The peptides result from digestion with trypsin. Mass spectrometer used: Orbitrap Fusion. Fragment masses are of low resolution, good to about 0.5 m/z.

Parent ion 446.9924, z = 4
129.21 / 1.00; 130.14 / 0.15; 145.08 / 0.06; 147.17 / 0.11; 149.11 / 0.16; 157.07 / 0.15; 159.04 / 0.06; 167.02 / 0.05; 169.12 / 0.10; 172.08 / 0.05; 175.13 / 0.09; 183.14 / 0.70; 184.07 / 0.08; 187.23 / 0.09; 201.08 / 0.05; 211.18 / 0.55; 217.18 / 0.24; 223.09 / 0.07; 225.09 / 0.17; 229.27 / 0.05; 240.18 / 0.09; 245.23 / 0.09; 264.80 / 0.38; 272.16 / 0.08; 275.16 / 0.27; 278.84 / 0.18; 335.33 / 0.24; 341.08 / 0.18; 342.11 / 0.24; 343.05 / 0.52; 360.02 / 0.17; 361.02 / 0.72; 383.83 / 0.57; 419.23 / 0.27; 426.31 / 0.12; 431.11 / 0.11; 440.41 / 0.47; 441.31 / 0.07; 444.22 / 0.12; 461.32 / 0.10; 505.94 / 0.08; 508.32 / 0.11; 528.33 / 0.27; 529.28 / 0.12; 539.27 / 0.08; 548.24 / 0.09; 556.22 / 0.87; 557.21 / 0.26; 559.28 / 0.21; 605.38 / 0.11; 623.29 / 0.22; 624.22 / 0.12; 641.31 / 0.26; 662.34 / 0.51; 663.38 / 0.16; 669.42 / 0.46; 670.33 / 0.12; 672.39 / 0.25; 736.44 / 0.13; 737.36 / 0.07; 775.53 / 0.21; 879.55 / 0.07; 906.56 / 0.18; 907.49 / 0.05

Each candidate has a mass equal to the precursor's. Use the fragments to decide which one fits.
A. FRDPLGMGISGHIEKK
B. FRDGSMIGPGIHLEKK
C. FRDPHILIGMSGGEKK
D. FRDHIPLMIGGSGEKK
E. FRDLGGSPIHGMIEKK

D fits best. The matched b and y ions number 4 for A, 5 for B, 11 for C, 19 for D and 6 for E.

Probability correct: 0.99
Peak annotations: 147.17 y1 | 275.16 y2 | 461.32 y4 | 548.24 y5 | 605.38 y6 | 662.34 y7 | 775.53 y8 | 906.56 y9 | 559.28 y11²⁺ | 419.23 b3 | 556.22 b4 | 278.84 b4²⁺ | 669.42 b5 | 335.33 b5²⁺ | 383.83 b6²⁺ | 879.55 b7 | 440.41 b7²⁺ | 505.94 b8²⁺ | 129.21 y1-H2O | 444.22 y4-NH3 | 539.27 b4-NH3 | 528.33 a4 | 557.21 b4 13C | 663.38 y7 13C | 670.33 b5 13C | 907.49 y9 13C